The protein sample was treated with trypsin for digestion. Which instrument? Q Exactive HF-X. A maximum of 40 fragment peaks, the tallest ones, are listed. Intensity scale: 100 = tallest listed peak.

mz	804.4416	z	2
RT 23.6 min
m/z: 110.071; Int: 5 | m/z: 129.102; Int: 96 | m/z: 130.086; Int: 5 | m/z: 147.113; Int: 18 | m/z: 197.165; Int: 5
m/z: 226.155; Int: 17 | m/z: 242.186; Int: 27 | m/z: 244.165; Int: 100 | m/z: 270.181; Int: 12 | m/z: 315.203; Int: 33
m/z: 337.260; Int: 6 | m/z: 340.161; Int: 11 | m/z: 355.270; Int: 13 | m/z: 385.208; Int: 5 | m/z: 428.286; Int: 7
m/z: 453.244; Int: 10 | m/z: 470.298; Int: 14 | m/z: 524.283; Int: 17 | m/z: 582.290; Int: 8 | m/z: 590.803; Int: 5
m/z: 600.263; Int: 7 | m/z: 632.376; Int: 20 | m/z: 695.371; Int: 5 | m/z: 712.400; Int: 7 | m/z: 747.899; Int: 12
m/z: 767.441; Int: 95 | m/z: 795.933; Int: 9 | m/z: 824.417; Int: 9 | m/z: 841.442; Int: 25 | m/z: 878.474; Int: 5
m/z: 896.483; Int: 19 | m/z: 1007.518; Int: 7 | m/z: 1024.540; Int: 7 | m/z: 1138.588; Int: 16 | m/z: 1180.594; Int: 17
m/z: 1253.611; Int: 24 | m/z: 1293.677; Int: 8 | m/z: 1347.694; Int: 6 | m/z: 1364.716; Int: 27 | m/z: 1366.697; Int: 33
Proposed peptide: LKLDNQEPGGQIAPK
Confidence: 99%
Competing matches: none
Calculated mass: 1606.8679 Da
Matched intensity: 93%
Cleavages seen: 11 of 14
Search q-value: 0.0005
Peptide ends: one end was not made by the enzyme
Order not shown by the fragments: P8-Q11
Fragment matches:
y1-H2O	129.102
y1-NH3	130.086
y1	147.113
y2-H2O	226.155
b2	242.186
y2	244.165
y3	315.203
b3-H2O	337.260
internal PGGQ	340.161
b3	355.270
y4	428.286
internal PGGQI	453.244
b4	470.298
internal PGGQIA	524.283
b11-NH3(2+)	582.290
b11(2+)	590.803
b6-NH3	695.371
b6	712.400
y14(2+)	747.899
y8	767.441
parent-NH3(2+)	795.933
b7-NH3	824.417
b7	841.442
y9-H2O	878.474
y9	896.483
y10-NH3	1007.518
y10	1024.540
y11	1138.588
b11	1180.594
y12	1253.611
b12	1293.677
b13-NH3	1347.694
b13	1364.716
y13	1366.697